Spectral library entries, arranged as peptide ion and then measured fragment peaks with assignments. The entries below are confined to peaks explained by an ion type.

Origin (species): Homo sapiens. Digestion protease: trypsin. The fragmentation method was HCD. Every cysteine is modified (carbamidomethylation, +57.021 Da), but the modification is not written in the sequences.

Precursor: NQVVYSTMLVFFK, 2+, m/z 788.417
101.072 4 Q immonium
104.054 5 M immonium
120.081 28 F immonium
129.103 14 y1-18
130.087 5 y1-17
136.076 14 Y immonium
147.113 10 y1
200.140 4 internal-QV-28
215.114 4 a2
226.083 28 b2-17
228.135 4 internal-QV
243.109 100 b2
294.182 9 y2
314.183 3 a3
325.151 13 b3-17
342.178 64 b3
424.219 4 b4-17
433.214 4 internal-STML
441.250 30 b4
540.319 11 y4
653.404 7 y5
784.440 3 y6
885.493 6 y7
972.523 18 y8
1135.587 34 b10
1234.657 32 y10
1333.727 14 y11
ID confidence: 0.99

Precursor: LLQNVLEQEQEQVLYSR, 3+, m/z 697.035
101.072 36 Q immonium
102.056 23 E immonium
136.076 53 Y immonium
175.119 41 y1
185.166 11 internal-VL-28
199.181 27 a2
213.160 11 internal-VL
214.119 8 internal-NV
215.140 15 internal-LE-28
227.176 18 b2
240.098 33 internal-EQ-18
243.109 12 internal-QN
243.134 11 internal-LE
258.109 33 internal-EQ
262.152 31 y2
327.203 14 internal-NVL
342.178 13 internal-QNV
355.234 11 b3
371.193 9 internal-LEQ
374.211 9 y6-18^2
386.167 12 internal-QEQ
425.215 61 y3
455.262 11 internal-LQNV
469.278 11 b4
502.763 9 y8-18^2
538.299 100 y4
540.352 13 a5
551.319 20 b5-17
568.346 39 b5
637.368 63 y5
664.405 8 b6-17
681.430 17 b6
748.403 11 y6-17
765.426 62 y6
810.476 11 b7
876.459 9 y7-18
894.470 57 y7
1005.504 13 y8-17
1022.530 29 y8
1151.569 15 y9
ID confidence: 0.99

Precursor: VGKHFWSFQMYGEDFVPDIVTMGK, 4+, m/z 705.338
120.081 40 F immonium
129.102 5 a2
136.075 6 Y immonium
185.092 5 internal-PD-28
186.123 2 y2-18
187.071 4 internal-GE
204.134 7 y2
213.087 19 internal-PD
235.107 5 internal-SF
267.116 4 internal-MY-28
276.133 3 internal-FQ
295.109 2 internal-MY
302.097 6 internal-GED
326.171 13 internal-PDI
335.174 8 y3
350.132 4 internal-YGE
363.165 3 internal-SFQ
425.239 6 internal-VPDI
430.730 65 y8^2
436.221 20 y4
465.160 11 internal-YGED
480.266 2 y9^2
526.288 6 internal-PDIVT
535.290 15 y5
559.280 3 b9^2
569.319 4 b5
624.802 7 b10^2
648.374 17 y6
657.328 4 internal-PDIVTM
734.843 4 b12^2
735.345 5 b12^2+i
755.397 6 b6
763.400 19 y7
799.365 7 b13^2
842.437 5 b7
847.870 3 b14-18^2
848.375 5 b14-18^2+i
856.878 47 b14^2
860.452 100 y8
921.905 4 b15-17^2
930.412 21 b15^2
959.526 2 y9
979.947 4 b16^2
989.500 4 b8
1117.556 7 b9
1248.592 7 b10
1411.661 2 b11
ID confidence: 0.99